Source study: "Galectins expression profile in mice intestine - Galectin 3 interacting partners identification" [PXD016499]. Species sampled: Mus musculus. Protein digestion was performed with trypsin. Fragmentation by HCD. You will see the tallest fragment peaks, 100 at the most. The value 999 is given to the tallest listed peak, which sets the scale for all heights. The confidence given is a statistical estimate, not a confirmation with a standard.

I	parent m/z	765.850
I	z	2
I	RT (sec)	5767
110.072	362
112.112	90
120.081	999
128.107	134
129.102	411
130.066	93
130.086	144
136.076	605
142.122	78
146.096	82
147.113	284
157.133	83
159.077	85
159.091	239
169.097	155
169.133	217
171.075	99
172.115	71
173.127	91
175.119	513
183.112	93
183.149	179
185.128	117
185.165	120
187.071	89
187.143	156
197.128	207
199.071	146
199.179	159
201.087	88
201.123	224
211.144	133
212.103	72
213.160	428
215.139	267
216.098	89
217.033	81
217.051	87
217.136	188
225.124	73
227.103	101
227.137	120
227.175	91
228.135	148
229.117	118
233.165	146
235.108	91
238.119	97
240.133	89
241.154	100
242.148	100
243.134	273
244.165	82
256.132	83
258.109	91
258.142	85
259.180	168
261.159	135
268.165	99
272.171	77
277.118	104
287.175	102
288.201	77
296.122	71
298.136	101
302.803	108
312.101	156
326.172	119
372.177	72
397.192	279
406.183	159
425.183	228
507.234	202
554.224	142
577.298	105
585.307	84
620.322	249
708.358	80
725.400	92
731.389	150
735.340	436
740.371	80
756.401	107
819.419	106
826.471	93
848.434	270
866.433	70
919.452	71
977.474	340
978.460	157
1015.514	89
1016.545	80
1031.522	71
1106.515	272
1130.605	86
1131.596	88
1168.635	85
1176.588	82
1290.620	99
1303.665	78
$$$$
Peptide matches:
#1 C(pyrocam)PALEELDLTAC(cam)R, likely
Identified fragments: 175.12 (y1 +R), 406.18 (y3 +AC(cam)), 507.23 (y4 +T), 620.32 (y5 +L), 735.34 (y6 +D), 848.43 (y7 +L), 977.47 (y8 +E), 1106.52 (y9 +E), 1290.62 (y11 +AL), 312.10 (b3 +C(pyrocam)PA), 425.18 (b4 +L), 554.22 (b5 +E), 397.19 (a4)